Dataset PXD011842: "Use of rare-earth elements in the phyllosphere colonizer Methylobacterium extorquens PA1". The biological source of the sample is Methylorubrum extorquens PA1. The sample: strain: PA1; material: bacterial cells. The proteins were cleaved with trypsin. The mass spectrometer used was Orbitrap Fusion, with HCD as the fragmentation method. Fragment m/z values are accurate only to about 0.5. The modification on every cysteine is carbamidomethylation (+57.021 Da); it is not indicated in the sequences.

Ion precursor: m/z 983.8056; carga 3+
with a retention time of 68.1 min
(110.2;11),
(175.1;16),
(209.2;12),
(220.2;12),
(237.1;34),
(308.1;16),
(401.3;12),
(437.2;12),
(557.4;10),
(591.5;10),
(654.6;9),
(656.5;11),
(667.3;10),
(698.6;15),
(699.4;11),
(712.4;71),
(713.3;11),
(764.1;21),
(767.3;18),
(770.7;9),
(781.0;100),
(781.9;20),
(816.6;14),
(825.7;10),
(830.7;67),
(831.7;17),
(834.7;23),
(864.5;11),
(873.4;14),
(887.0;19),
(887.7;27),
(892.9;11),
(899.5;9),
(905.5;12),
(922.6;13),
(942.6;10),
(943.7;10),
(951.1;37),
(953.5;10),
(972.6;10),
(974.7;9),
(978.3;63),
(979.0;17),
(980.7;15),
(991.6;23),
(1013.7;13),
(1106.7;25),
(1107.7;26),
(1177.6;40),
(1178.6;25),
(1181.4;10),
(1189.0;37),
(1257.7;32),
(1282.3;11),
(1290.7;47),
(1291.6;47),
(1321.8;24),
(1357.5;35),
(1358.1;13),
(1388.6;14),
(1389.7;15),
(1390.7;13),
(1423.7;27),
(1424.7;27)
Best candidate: VHAEHYSEVELEHVLADNCAMQLVR (99%)
Modified residues: only the fixed ones; Chemical formula: C126H197N37O41S2; Theoretical neutral mass: 2948.3909 Da; Error: +1.4 ppm; Share of listed intensity explained: 62%; Backbone bonds with an ion: 16 of 24; Measured neutral mass: 2948.395 Da; Stretches of unproven order: Y6-E8, V9-E10, L11-E12, N18-Q22
Explained peaks:
y1: 175.1
a2: 209.2
b2: 237.1
b3: 308.1
b4: 437.2
b10^2+: 591.5
b12^2+: 712.4
y13^2+: 764.1
b13^2+: 781.0
b14^2+: 830.7
b15^2+: 887.0
b23^3+: 892.9
y23^3+: 905.5
b16^2+: 922.6
y24^3+: 951.1
b8: 953.5
y8: 991.6
y10: 1177.6
y10 13C: 1178.6
b10: 1181.4
y20^2+: 1189.0
b22^2+: 1282.3
y11: 1290.7
y11 13C: 1291.6
y22^2+: 1321.8
y23^2+: 1357.5
b24^2+: 1388.6
y12: 1389.7
y12 13C: 1390.7
b12: 1423.7
b12 13C: 1424.7